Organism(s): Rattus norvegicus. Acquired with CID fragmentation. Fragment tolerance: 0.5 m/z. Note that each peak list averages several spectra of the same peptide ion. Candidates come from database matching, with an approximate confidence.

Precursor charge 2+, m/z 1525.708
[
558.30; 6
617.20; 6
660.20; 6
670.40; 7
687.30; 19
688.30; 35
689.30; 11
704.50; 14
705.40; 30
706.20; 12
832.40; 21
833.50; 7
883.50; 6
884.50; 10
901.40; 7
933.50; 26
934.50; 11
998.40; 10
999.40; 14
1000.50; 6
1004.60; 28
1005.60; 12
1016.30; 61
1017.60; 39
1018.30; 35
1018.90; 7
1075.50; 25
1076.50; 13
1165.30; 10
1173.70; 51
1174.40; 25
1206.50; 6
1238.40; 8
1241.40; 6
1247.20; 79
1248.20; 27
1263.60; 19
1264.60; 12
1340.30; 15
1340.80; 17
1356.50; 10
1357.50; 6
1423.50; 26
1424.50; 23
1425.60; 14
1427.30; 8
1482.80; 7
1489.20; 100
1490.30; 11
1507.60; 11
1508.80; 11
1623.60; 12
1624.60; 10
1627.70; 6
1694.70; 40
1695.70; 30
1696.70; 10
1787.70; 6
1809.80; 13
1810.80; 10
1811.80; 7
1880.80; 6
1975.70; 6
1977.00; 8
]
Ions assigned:
ion	m/z
y6	617.20
y7	704.50
y9	832.40
y10	933.50
y11	1004.60
y12	1075.50
y13	1206.50
y14	1263.60
y15	1423.50
y17	1623.60
y18	1694.70
y19	1809.80
y20	1880.80
y22^2	1018.30
y25^2	1173.70
y26^2	1247.20
y27^2	1340.30
b5	558.30
b6	705.40
b8	901.40
b9	1016.30
b12	1241.40
b13	1356.50
b16	1627.70
b17	1787.70
b19	1975.70
b6-NH3	688.30
b8-H2O	883.50
b8-NH3	884.50
b9-H2O	998.40
b9-NH3	999.40
b6-H2O or y7-NH3	687.30
b6-NH3 M+1	689.30
y9 M+1	833.50
y10 M+1	934.50
b9-NH3 M+1	1000.50
y11 M+1	1005.60
y12 M+1	1076.50
y14 M+1	1264.60
b13 M+1	1357.50
y15 M+1	1424.50
y17 M+1	1624.60
y18 M+1	1695.70
y19 M+1	1810.80
Matches:
1) NSGLWFPVDPGADASLC[+57.0215]GMAATGASGTNAVR | high
Chemical formula: C129H200N38O44S2
Explained intensity: 70%
Bonds covered: 18 of 30
Residues the ladder does not order: N1-L4, P7-V8, P10-G11, S15-L16, G23-A24, G26-R31